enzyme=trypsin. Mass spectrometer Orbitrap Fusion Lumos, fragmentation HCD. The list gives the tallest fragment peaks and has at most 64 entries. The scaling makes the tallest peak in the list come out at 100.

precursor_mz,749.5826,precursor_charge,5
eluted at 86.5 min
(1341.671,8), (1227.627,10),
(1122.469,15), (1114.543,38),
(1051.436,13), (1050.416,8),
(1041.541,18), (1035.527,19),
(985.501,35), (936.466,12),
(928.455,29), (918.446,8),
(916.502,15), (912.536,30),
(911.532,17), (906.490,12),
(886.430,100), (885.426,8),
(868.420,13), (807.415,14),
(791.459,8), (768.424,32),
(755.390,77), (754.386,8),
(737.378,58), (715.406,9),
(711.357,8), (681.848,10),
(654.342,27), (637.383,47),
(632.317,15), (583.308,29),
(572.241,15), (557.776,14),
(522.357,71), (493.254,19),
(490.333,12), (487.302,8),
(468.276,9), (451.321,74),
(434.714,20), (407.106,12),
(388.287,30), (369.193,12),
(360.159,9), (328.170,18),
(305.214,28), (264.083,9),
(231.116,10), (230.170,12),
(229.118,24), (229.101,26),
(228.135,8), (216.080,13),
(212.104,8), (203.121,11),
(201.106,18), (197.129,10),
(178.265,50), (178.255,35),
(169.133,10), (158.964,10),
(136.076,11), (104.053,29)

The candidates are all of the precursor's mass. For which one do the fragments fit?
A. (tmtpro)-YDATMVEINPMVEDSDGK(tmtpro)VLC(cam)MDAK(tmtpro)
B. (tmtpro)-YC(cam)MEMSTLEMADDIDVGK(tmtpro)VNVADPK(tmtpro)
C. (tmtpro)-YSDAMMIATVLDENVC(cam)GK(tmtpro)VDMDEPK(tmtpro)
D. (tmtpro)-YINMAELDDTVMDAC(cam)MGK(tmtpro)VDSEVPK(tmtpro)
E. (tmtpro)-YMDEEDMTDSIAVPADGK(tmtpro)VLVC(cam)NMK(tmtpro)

Select A ((tmtpro)-YDATMVEINPMVEDSDGK(tmtpro)VLC(cam)MDAK(tmtpro)). Count the b and y ions that match: 16 for A, 2 for B, 2 for C, 2 for D and 2 for E.

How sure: 99%
Fragment assignments: 104.05 [imm(M)], 136.08 [imm(Y)], 201.11 [int PM-CO], 203.12 [int MV-CO], 212.10 [int NP], 228.14 [int IN], 229.10 [int PM], 229.12 [int VE], 231.12 [int MV], 305.21 [intact tag], 328.17 [int PMV], 360.16 [int MVE], 407.11 [int C(cam)MD], 451.32 [y1], 468.28 [b1], 490.33 [int GK(tmtpro)], 522.36 [y2], 572.24 [int PMVED], 583.31 [b2], 637.38 [y3], 654.34 [b3], 737.38 [b4-H2O], 755.39 [b4], 768.42 [y4], 868.42 [b5-H2O], 886.43 [b5], 916.50 [y11^2], 928.46 [y5], 985.50 [b6], 1041.54 [y6], 1114.54 [b7], 1227.63 [b8], 1341.67 [b9]